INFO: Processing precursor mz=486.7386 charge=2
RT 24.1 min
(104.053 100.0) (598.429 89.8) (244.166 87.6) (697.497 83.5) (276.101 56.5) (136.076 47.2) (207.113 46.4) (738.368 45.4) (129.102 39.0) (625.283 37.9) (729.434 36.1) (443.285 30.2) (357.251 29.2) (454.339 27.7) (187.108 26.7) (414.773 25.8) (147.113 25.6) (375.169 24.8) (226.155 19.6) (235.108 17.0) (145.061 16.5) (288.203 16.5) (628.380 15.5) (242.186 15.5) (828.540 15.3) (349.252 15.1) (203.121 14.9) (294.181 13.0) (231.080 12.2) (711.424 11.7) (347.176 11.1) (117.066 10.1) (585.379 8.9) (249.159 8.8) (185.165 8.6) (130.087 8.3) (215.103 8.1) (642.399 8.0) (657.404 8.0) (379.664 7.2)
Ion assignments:
129.10,y1-H2O
130.09,y1-NH3
136.08,immonium Y
147.11,y1
207.11,a2
235.11,b2
294.18,y2
625.28,y5
738.37,y6
Proposed sequence: AYISDEFK
Certainty: 0.99
Modifications: none; Chemical formula: C45H65N9O15; Calculated mass: 971.4600 Da; Error: +2.7 ppm; Source protein: DUF4494 domain-containing protein (Celly_2106, F0REF2); Position in protein: 48-55; Protein's organism: Cellulophaga lytica; Neutral mass: 971.463 Da; Residues whose order the peaks leave open: A1-Y2, S4-E6
Further peaks fit a co-eluting peptide: SGMVLKLPK [z=2] - b2 145.06, y2 244.17, b3 276.10, y3 357.25, b4 375.17, y5 598.43, y6 697.50, b7 729.43, y7 828.54

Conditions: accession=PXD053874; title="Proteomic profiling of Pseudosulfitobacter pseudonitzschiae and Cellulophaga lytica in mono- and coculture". The study covers Cellulophaga lytica and Pseudosulfitobacter pseudonitzschiae. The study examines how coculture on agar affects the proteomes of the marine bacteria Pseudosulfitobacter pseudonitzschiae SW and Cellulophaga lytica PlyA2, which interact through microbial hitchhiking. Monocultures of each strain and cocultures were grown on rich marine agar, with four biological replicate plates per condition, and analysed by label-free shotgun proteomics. Protease for the digest: trypsin. Run on Orbitrap Exploris 480, fragmented with HCD.